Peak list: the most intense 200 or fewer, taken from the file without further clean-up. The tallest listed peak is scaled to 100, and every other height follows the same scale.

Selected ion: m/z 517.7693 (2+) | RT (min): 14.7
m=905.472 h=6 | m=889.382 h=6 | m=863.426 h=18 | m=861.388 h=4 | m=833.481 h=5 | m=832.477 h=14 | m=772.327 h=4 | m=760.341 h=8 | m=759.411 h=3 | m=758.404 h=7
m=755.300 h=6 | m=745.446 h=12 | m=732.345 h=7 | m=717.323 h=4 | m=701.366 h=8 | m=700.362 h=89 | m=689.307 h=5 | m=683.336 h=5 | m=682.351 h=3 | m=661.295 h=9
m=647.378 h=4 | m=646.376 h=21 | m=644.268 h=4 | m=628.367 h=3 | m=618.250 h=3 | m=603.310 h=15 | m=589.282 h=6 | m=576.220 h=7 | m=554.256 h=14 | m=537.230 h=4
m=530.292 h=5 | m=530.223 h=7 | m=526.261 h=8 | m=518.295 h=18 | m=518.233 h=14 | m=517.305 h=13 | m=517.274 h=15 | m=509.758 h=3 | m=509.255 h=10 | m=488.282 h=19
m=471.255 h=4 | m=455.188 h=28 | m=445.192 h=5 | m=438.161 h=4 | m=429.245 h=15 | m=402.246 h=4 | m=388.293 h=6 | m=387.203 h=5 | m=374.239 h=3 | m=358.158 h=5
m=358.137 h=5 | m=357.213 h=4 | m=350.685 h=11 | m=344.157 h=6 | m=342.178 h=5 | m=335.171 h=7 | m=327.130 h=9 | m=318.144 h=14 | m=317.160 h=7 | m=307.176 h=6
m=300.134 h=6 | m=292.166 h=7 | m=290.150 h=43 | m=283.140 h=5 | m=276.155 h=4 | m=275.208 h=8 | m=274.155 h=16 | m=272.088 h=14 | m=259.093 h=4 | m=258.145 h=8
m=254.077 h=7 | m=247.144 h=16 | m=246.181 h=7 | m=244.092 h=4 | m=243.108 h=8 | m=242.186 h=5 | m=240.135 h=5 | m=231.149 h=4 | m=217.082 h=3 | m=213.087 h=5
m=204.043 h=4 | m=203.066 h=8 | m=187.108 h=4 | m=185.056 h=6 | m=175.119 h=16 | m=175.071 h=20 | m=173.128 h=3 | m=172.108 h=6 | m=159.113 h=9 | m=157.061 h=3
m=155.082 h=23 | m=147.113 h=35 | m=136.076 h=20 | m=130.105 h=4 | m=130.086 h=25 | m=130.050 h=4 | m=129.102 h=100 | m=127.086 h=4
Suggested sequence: (+43.01)-KYPDNQVK [0.99]
Modifications: carbamylation on the N-terminus
Elemental formula: C45H71N13O15
Calculated monoisotopic mass: 1033.5193 Da
Matched intensity: 49%
Protein match: Dedicator of cytokinesis protein 10 (DOCK10, Q96BY6)
Protein positions: 2088-2095
Organism: Homo sapiens
Precursor neutral mass: 1033.524 Da
Order not shown by the fragments: none
Marked peaks:
129.102,y1-18
700.362,y6
147.113,y1
455.188,int. PDNQ
130.086,y1-17
136.076,Imm-Y
488.282,y4
863.426,y7
603.310,y5
554.256,int. PDNQV
318.144,b2-17
350.685,y6^2
509.255,prec-17^2
327.130,int. PDN
661.295,b5
701.366,y6 13C
335.171,b2
530.223,b4-17
246.181,y2
317.160,b2-18
307.176,a2
172.108,b1
358.137,int. DNQ
683.336,y6-17
342.178,int. NQV
357.213,y3-17
644.268,b5-17
471.255,y4-17
130.105,y1-18 13C
772.327,b6-17
374.239,y3
509.758,prec-17^2 13C
682.351,y6-18

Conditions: The sample derives from Homo sapiens. Sample conditions: clinical group: histologically normal; time: adult; material: CD4+ T cells; extract: basic reversed-phase peptide fractionation; method: basic reversed-phase fractionation, LTQ Orbitrap Elite; fraction: 03. The protein sample was treated with trypsin for digestion. Ions fragmented via HCD.